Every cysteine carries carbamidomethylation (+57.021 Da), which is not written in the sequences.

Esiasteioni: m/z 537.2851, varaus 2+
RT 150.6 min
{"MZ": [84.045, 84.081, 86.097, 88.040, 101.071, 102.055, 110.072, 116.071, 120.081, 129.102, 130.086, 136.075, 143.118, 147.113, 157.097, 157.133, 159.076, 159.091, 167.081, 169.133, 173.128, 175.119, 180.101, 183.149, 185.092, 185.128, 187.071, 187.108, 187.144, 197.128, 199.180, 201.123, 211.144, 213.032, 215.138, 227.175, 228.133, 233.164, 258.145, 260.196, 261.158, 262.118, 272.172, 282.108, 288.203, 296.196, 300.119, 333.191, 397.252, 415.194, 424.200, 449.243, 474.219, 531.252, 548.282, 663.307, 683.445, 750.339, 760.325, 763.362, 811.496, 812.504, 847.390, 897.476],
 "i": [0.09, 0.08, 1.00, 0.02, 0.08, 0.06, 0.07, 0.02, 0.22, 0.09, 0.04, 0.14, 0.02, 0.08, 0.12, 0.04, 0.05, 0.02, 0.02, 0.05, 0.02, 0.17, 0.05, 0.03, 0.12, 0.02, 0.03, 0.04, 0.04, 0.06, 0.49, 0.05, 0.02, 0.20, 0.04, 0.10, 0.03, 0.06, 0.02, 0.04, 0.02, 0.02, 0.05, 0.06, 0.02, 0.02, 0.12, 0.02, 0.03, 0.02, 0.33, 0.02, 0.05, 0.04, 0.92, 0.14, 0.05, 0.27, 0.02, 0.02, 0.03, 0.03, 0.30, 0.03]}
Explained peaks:
175.12	y1 +R
548.28	y4 +PFE
663.31	y5 +D
750.34	y6 +S
847.39	y7 +P
424.20	y7++
227.18	b2 +LL
531.25	y4-NH3
415.19	y7-H2O++
199.18	a2
157.10	internal PS-CO
167.08	internal PS-H2O
183.15	internal LP-CO
185.09	internal PS
211.14	internal LP
282.11	internal PSD-H2O
300.12	internal PSD
84.05	imm. E-H2O
86.10	imm. L/I
88.04	imm. D
102.06	imm. E
120.08	imm. F
Top candidate: LLPSDPFER 99%
Modifications: none
Molecular formula: C49H76N12O15
Calculated monoisotopic mass: 1072.5553 Da
Precursor error: +0.3 ppm
Matched intensity: 71%
Cleavages seen: 5 of 8
Precursor neutral mass: 1072.556 Da

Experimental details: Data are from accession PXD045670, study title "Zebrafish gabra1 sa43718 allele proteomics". The biological material was derived from Danio rerio. TCA precipitation, PreOmics iST tryptic digestion, C18 nanoLC (180 min gradient), Q Exactive Plus DDA top10 positive mode, label-free spectral counts. Sample details: material: whole brain homogenate. Protein digestion was performed with trypsin.